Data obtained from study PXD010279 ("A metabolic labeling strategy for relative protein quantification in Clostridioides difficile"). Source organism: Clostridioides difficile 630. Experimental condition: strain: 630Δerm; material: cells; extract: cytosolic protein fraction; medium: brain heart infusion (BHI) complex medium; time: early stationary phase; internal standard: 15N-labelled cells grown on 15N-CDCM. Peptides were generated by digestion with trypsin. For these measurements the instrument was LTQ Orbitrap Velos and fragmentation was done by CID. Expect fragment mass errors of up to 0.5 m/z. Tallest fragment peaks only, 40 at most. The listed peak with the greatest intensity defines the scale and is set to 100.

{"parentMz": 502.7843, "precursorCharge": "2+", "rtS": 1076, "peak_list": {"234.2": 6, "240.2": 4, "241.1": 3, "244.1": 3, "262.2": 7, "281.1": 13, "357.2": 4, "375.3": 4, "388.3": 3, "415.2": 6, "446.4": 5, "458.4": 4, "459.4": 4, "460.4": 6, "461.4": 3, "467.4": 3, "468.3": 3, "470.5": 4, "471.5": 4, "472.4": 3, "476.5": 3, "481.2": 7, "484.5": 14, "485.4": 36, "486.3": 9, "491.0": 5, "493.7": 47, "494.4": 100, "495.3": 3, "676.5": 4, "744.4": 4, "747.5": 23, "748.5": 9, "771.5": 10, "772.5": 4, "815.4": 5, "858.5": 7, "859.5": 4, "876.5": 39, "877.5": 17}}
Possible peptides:
- KEATELVSK - 99%
Formula: C43H77N11O16
Monoisotopic mass: 1003.5550 Da
Error: -0.9 ppm
Matched intensity: 38%
Cleavages seen: 5 of 8
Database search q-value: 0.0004
Protein's organism: Clostridioides difficile
Neutral mass: 1003.554 Da
Order not fixed by the main ion series: T4-E5, L6-V7, S8-K9
Peaks accounted for: y2 +SK = 234.2, y4 +LV = 446.4, y6 +TE = 676.5, y7 +A = 747.5, y8 +E = 876.5, b7 = 771.5, b2-H2O = 240.2, p-H2O^2 = 493.7, y7 iso1 = 748.5, b7 iso1 = 772.5, y8 iso1 = 877.5